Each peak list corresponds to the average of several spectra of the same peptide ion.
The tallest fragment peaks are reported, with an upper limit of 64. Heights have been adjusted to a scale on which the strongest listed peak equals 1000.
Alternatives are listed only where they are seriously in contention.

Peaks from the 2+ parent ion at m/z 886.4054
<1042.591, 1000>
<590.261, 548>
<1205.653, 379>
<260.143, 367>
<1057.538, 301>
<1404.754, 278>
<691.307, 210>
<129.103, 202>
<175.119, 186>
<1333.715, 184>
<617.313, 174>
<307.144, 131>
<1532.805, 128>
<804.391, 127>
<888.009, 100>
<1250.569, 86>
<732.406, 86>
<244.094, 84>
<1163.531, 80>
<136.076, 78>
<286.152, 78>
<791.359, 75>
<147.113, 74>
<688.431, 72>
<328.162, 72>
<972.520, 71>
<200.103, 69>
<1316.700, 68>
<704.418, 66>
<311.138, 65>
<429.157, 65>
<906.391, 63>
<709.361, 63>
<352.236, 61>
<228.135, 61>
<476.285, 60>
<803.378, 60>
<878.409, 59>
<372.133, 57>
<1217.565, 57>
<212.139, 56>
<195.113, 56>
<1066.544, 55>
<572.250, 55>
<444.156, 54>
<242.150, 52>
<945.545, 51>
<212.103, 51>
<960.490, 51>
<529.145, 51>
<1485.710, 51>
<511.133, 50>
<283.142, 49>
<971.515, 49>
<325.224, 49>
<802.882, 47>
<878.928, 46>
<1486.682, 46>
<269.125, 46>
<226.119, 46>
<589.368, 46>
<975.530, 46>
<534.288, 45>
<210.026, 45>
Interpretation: NEANN[Deamidated]QEPFWLHSGK (toss-up, 50%); NEAN[Deamidated]NQEPFWLHSGK (long shot, 35%)
Localization is not certain.
Taxon: Escherichia coli
Marked peaks (first sequence): 147.113 [y1], 971.515 [y8], 244.094 [b2], 429.157 [b4], 129.103 [y1-H2O], 709.361 [y6-H2O]

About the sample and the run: The biological material was derived from Escherichia coli. Method used for fragmentation: HCD.